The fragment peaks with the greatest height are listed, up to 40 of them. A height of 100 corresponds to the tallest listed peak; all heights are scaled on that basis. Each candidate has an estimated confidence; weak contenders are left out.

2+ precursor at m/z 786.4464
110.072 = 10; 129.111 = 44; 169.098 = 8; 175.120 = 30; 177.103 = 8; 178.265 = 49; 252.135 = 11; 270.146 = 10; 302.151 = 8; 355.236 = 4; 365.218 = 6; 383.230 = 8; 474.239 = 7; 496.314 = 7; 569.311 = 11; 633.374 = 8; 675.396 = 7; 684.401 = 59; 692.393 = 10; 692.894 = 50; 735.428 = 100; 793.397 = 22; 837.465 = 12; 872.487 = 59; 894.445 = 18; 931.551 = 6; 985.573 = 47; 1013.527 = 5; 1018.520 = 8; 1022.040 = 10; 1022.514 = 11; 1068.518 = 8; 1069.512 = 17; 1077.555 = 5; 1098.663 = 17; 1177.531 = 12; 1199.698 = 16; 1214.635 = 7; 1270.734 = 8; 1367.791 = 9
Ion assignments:
  175.120 y1 +R
  735.428 y7
  872.487 y8 +H
  985.573 y9 +I
  1098.663 y10 +I
  1199.698 y11 +T
  1270.734 y12 +A
  1367.791 y13 +P
  684.401 y13^2
  302.151 b3 +GFP
  474.239 b5 +AT
  837.465 b8 +IIH
  675.396 y13-18^2
  569.311 b6-18
  177.103 a2
  169.098 int. PA
  252.135 int. PAT-18
  270.146 int. PAT
  383.230 int. PATI
  496.314 int. PATII
  633.374 int. PATIIH
  110.072 immonium H
Rank 1: GFPATIIHPGHIVGR
Confidence in the match: confident
Modifications: none
Theoretical neutral mass: 1570.8732 Da
Intensity explained: 61%
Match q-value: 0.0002
Protein: Hypothetical conserved protein (RHE_CH01793, Q2K998)
Protein positions: 148-162
Observed mass: 1570.878 Da
Order not shown by the fragments: G1-F2, P9-G14

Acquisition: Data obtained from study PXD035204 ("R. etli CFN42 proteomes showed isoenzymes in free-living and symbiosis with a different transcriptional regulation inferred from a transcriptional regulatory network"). Source organism: Rhizobium etli CFN 42. Sample details: strain: CFN42; material: bacteroids from root nodules; setting: symbiosis with Phaseolus vulgaris; time: 18 days post-inoculation. The digesting enzyme was trypsin. Precursors were fragmented using HCD; instrument: LTQ.